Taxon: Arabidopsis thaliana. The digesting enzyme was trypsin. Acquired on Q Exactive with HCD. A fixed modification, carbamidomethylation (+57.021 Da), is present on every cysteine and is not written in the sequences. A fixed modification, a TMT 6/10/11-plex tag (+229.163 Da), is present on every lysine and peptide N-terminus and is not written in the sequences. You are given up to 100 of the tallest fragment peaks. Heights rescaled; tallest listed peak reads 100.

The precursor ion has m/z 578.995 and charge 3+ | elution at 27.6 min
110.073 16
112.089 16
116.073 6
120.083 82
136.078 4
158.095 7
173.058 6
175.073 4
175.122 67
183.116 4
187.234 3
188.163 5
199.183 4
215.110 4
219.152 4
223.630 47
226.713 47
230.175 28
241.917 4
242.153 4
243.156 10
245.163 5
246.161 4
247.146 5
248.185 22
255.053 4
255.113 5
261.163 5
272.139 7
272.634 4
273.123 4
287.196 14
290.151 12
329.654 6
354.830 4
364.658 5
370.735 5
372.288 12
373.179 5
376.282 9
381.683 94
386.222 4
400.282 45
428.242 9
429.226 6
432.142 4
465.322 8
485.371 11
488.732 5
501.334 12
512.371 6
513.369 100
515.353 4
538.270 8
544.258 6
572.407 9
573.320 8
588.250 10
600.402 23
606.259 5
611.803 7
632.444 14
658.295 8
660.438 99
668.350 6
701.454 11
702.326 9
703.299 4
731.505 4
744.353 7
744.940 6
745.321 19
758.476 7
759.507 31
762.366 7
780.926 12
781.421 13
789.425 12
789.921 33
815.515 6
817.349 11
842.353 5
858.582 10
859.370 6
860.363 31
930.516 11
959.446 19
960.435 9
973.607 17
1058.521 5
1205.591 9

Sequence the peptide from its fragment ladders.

Precursor: m/z 578.995; charge: 3+; neutral mass: 1733.963 Da.

y series from the C-terminal end, starting value H2O + H+ (19.018):
y1 175.122: +156.104 = R
y2 290.151: +115.029 = D
y? 762.366: +472.215 = a gap that this step does not resolve
From the final y ion to the whole peptide (MH+): 972.60 = a gap that this step does not resolve

b series | from N-terminus | start H+ (1.007):
b1 287.196: +286.189 = G with the terminal +229.16
b2 400.282: +113.086 = L/I
b3 513.369: +113.087 = L/I
b4 660.438: +147.069 = F
b5 759.507: +99.069 = V
b6 858.582: +99.075 = V
b7 973.607: +115.025 = D

Sequence with mass gaps: GLLFVVD[472.215]DR. L is written for L/I.

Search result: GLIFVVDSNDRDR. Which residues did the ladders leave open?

- SNDR: calculated 472.203, observed 472.215
Calculated mass 1733.926 Da; observed 1733.963 Da.

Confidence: 0.99
Annotation: 112.089 is immonium R-NH3 | 120.083 is immonium F | 158.095 is y1-NH3+ | 175.122 is y1+ | 215.110 is int VD | 219.152 is int FV-CO | 223.630 is y3++ | 230.175 is tag ion | 247.146 is int FV | 261.163 is int IF | 272.139 is y2-H2O+ | 272.634 is y4-NH3++ | 273.123 is y2-NH3+ | 287.196 is b1+ | 290.151 is y2+ | 329.654 is y5-NH3++ | 372.288 is a2+ | 381.683 is y6++ | 400.282 is b2+ | 428.242 is y3-H2O+ | 429.226 is y3-NH3+ | 432.142 is int DSND | 485.371 is a3+ | 488.732 is y8++ | 513.369 is b3+ | 538.270 is y9++ | 544.258 is y4-NH3+ | 573.320 is precursor-NH3+++ | 611.803 is y10++ | 632.444 is a4+ | 658.295 is y5-NH3+ | 660.438 is b4+ | 668.350 is y11++ | 731.505 is a5+ | 744.353 is y6-H2O+ | 759.507 is b5+ | 762.366 is y6+ | 780.926 is b12++ | 781.421 is b12++ iso1 | 858.582 is b6+ | 859.370 is y7-H2O+ | 860.363 is y7-NH3+ | 973.607 is b7+